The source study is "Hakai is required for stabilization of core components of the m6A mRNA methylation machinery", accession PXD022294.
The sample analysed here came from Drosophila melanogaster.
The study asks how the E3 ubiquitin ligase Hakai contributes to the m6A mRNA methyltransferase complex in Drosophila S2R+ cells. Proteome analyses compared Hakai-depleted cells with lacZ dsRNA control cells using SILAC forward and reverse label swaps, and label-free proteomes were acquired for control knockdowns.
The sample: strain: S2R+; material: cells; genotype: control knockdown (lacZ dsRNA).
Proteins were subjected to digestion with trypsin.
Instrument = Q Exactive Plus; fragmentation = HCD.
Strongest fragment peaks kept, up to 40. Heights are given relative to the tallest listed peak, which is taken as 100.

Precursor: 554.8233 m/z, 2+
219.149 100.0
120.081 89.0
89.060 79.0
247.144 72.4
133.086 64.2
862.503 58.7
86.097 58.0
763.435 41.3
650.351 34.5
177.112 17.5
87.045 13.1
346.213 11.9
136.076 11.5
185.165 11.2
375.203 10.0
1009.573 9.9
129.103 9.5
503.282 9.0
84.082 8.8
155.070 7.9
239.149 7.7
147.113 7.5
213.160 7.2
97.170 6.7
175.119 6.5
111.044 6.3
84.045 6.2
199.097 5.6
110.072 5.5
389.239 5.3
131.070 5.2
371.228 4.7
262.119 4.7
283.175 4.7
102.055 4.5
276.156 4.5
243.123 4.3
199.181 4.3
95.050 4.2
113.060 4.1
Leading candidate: VFVIFNLEK (confidence 99%)
PTMs: none; Monoisotopic mass: 1107.6328 Da; Error: -0.7 ppm; Explained intensity: 69%; Bond coverage: 8 of 8; Protein: E3 ubiquitin-protein ligase hyd (hyd, P51592); Protein's organism: Drosophila melanogaster; Measured neutral mass: 1107.632 Da; Residues the ladder does not order: none
Annotation: {"84.045": "imm. E-H2O", "84.082": "imm. K-NH3", "86.097": "imm. L/I", "102.055": "imm. E", "120.081": "imm. F", "129.103": "y1-H2O", "147.113": "y1", "185.165": "int. VI-CO", "213.160": "int. VI", "219.149": "a2", "247.144": "b2", "262.119": "int. FN", "276.156": "y2", "346.213": "b3", "371.228": "y3-H2O", "375.203": "int. IFN", "389.239": "y3", "503.282": "y4", "650.351": "y5", "763.435": "y6", "862.503": "y7", "1009.573": "y8"}